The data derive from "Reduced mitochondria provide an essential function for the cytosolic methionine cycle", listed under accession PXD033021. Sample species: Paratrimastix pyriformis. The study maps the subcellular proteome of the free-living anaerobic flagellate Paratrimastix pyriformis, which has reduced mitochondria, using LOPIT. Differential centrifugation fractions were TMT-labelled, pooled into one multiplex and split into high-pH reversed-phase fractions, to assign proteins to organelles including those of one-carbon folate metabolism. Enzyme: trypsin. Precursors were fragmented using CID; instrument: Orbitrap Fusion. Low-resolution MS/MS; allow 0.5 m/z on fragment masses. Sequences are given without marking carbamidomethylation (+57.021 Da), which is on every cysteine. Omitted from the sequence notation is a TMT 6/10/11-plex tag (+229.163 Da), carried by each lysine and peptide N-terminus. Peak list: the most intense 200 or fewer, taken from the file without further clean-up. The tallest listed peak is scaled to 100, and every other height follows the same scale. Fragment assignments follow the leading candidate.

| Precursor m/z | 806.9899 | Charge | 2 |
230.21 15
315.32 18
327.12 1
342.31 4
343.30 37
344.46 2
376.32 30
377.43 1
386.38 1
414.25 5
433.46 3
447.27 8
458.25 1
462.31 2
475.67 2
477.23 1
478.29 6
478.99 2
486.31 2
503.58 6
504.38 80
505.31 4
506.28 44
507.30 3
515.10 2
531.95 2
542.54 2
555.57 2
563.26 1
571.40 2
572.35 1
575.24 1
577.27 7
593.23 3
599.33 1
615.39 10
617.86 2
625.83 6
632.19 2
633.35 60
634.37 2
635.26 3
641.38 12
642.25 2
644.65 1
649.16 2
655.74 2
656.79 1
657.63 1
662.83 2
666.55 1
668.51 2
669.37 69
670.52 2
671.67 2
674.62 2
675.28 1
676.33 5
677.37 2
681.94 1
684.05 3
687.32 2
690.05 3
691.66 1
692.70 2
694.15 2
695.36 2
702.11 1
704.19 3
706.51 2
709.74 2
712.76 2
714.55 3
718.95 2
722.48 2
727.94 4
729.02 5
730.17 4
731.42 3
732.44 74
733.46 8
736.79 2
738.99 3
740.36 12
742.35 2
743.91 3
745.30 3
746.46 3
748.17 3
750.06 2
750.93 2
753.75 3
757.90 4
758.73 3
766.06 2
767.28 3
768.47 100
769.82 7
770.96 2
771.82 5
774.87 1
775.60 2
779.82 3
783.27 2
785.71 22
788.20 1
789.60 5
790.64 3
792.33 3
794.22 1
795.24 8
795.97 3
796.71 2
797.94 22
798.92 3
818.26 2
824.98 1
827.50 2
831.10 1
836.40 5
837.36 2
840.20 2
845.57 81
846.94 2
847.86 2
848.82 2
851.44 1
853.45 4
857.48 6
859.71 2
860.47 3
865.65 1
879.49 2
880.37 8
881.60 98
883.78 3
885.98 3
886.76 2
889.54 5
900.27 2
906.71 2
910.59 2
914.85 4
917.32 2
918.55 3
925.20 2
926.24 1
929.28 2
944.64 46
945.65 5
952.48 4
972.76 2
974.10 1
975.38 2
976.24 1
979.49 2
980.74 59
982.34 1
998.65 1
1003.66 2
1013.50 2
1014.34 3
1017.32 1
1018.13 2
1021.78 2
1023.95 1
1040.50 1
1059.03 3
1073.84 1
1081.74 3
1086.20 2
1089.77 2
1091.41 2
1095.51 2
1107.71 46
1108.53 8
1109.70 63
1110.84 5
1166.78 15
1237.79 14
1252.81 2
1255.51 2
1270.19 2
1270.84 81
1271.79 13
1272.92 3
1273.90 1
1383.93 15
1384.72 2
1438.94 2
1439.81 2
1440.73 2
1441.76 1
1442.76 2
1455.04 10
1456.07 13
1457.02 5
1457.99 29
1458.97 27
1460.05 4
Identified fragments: y1 +K = 376.32 | y2 +A = 447.27 | y3 +G = 504.38 | y4 +E = 633.35 | y5 +V = 732.44 | y6 +I = 845.57 | y7 +V = 944.64 | y8 +Y = 1107.71 | y9 +Y = 1270.84 | b1 +I = 343.30 | b2 +Y = 506.28 | b3 +Y = 669.37 | b4 +V = 768.47 | b5 +I = 881.60 | b6 +V = 980.74 | b7 +E = 1109.70 | b8 +G = 1166.78 | b9 +A = 1237.79 | y4-H2O = 615.39 | y5-H2O = 714.55 | y8-H2O = 1089.77 | y9-H2O = 1252.81 | a1 = 315.32 | a2 = 478.29 | a3 = 641.38 | a4 = 740.36 | a7 = 1081.74 | precursor-H2O++ = 797.94 | y1 isotope = 377.43 | y3 isotope = 505.31 | b2 isotope = 507.30 | y4 isotope = 634.37 | b3 isotope = 670.52 | y5 isotope = 733.46 | y7 isotope = 945.65 | y8 isotope = 1108.53 | b7 isotope = 1110.84 | y9 isotope = 1271.79
Interpretation: IYYVIVEGAK, very strong
Modifications: only the fixed ones
Chemical formula: C72[13C]8H127N13[15N]2O19
Theoretical neutral mass: 1611.9642 Da
Precursor mass error: +0.7 ppm
Matched intensity: 69%
Protein's organism: Paratrimastix pyriformis
Measured neutral mass: 1611.965 Da
Order not shown by the fragments: none